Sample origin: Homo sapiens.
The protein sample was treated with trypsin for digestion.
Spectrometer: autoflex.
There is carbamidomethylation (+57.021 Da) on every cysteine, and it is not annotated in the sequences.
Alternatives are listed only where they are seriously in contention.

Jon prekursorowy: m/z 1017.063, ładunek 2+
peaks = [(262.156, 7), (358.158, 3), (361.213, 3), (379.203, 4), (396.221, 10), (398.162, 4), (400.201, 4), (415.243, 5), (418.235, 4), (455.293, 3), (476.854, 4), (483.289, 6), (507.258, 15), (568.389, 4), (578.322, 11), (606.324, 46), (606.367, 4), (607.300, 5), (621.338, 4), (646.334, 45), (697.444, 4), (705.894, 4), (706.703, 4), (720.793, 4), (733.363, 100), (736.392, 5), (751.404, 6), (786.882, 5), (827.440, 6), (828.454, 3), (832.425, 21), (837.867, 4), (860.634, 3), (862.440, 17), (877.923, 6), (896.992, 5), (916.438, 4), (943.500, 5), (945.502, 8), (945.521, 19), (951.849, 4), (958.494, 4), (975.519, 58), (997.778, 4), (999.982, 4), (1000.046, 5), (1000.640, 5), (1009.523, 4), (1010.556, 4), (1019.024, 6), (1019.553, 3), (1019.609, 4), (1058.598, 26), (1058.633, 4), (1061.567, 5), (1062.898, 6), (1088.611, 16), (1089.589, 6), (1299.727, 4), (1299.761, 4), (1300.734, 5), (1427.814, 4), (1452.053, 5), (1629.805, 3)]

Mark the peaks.
262.156 y2; 361.213 y3; 379.203 b4; 396.221 internal-LGPQ; 418.235 y4; 483.289 internal-QQII; 507.258 b5; 606.324 b6; 646.334 y6; 705.894 y13-NH3++; 733.363 y7; 832.425 y8; 862.440 b8; 945.521 y9; 958.494 b9-NH3; 975.519 b9; 1058.598 y10; 1088.611 b10; 1299.761 y12; 1427.814 y13

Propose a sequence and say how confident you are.
(pyro)-QLGPQVQQIILVSPMGVSR, probability 0.99

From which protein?
General vesicular transport factor p115 (USO1, O60763), residues 152 to 170.

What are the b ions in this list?
b4, b5, b6, b8, b9 and b10.